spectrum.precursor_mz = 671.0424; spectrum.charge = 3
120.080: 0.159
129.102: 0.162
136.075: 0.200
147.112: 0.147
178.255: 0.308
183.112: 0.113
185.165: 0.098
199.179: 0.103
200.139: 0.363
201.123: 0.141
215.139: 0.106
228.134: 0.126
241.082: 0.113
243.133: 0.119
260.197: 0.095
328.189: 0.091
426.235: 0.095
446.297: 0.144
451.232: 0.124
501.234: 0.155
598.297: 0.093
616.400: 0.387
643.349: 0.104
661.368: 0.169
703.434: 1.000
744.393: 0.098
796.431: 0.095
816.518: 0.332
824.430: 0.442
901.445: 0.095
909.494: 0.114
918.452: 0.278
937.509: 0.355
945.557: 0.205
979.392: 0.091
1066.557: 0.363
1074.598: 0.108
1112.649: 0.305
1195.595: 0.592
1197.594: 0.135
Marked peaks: 147.112 (y1 +K); 260.197 (y2 +I); 446.297 (y4 +SV); 616.400 (y6 +GL); 703.434 (y7 +S); 816.518 (y8 +I); 945.557 (y9 +E); 1074.598 (y10 +E); 451.232 (b4); 661.368 (b6 +PL); 824.430 (b7 +Y); 937.509 (b8 +L); 1066.557 (b9 +E); 1195.595 (b10 +E); 598.297 (b10^2); 129.102 (y1-H2O); 215.139 (y4-NH3^2); 643.349 (b6-H2O); 796.431 (a7); 183.112 (int. IS-H2O); 201.123 (int. IS); 243.133 (int. LE); 136.075 (immonium Y)
Assignment: ALEHPLYLEEISGLSVIK
Estimated confidence: 99%
Molecular formula: C93H151N21O28 | Monoisotopic mass: 2010.1037 Da | Precursor error: +0.8 ppm | Cleavages seen: 11 of 17 | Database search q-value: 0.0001 | Precursor neutral mass: 2010.105 Da

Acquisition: For digestion, trypsin was used. Note that fragmentation was by HCD.